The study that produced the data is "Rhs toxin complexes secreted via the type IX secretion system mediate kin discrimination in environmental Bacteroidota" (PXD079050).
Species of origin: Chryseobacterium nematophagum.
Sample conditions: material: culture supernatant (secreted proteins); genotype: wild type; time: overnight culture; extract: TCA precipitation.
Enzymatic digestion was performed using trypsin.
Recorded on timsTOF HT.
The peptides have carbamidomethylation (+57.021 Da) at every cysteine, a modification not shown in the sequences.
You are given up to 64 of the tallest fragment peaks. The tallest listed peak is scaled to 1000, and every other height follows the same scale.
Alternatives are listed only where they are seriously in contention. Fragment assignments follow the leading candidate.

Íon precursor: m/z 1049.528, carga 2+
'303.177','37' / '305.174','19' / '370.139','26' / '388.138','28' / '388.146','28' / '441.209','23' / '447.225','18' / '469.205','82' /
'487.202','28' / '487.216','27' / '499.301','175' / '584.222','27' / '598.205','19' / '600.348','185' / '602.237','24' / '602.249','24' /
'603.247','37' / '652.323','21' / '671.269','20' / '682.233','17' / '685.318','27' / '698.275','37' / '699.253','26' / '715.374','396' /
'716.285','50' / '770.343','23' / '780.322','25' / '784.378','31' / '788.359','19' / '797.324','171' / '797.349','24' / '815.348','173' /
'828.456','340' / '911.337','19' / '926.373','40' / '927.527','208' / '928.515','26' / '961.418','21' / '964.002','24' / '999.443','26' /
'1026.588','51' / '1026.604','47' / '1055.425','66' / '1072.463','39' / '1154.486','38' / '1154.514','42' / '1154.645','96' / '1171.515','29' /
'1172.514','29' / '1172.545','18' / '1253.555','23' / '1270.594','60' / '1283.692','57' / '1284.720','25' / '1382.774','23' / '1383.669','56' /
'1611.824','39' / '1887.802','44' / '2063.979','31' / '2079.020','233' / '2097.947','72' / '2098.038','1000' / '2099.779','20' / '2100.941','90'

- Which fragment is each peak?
  303.177 is y3; 370.139 is b4-H2O; 388.146 is b4; 469.205 is b5-H2O; 487.216 is b5; 499.301 is y5; 584.222 is b6-H2O; 600.348 is y6; 602.237 is b6; 698.275 is b7-H2O; 699.253 is b7-NH3; 715.374 is y7; 716.285 is b7; 797.349 is b8-H2O; 815.348 is b8; 828.456 is y8; 926.373 is b9-H2O; 927.527 is y9; 1026.588 is y10; 1055.425 is b10-NH3; 1072.463 is b10; 1154.486 is b11-NH3; 1154.645 is y11; 1171.515 is b11; 1172.514 is b11 isotope; 1253.555 is b12-NH3; 1270.594 is b12; 1283.692 is y12; 1382.774 is y13; 1383.669 is b13; 1611.824 is y15; 2098.038 is precursor

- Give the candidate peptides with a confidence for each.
  GDNTVDNVEQVVIDTPVAGR
Est. probability: 0.99

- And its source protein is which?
  T9SS C-terminal target domain-containing protein (D1632_13500, A0A3M7L785), residues 572 to 591.

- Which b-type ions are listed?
  b4, b5, b6, b7, b8, b10, b11, b12 and b13.

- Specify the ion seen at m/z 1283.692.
  The ion observed at m/z 1283.692 is y12. It represents the last 12 residues (EQVVIDTPVAGR), charge 1+.

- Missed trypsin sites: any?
  No missed sites.